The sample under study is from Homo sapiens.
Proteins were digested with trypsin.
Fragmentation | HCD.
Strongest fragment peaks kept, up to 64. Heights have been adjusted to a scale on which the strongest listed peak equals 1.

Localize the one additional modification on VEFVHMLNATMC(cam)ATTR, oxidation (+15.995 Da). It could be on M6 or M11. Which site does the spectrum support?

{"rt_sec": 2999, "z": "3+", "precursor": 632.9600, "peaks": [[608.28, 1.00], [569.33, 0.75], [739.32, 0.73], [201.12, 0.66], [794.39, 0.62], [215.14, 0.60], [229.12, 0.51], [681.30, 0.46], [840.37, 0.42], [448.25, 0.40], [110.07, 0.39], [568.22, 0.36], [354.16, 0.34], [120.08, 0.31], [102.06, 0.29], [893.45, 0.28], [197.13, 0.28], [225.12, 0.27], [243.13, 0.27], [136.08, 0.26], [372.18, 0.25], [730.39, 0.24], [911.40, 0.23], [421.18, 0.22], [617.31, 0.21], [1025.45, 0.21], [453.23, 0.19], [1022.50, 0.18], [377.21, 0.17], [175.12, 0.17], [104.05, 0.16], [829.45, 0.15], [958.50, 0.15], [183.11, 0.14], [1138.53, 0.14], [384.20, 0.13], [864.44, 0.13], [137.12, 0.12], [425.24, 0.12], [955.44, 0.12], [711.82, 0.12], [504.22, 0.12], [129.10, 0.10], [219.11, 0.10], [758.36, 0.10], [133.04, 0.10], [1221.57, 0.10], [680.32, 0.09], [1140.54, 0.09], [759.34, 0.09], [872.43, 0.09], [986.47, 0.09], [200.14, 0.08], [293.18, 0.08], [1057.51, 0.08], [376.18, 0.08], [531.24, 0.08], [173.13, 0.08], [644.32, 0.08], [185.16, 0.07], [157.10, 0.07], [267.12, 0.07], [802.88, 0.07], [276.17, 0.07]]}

Placement on M6 fits y6 at 739.32, y7 at 840.37 and y8 at 911.40; placement on M11 does not. The peptide is VEFVHM(ox)LNATMC(cam)ATTR, with the modification on M6.

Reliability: 99%
Fragment annotation: 102.06 is imm E; 104.05 is imm M; 110.07 is imm H; 120.08 is imm F; 133.04 is imm C(cam); 175.12 is y1; 201.12 is a2; 229.12 is b2; 276.17 is y2; 376.18 is b3; 377.21 is y3; 384.20 is int. FVH; 448.25 is y4; 504.22 is y9-H2O++; 531.24 is int. FVHM(ox); 608.28 is y5; 711.82 is y12++; 739.32 is y6; 759.34 is b6; 840.37 is y7; 872.43 is b7; 911.40 is y8; 986.47 is b8; 1025.45 is y9; 1057.51 is b9; 1138.53 is y10; 1140.54 is b10-H2O; 1221.57 is y11-CH4SO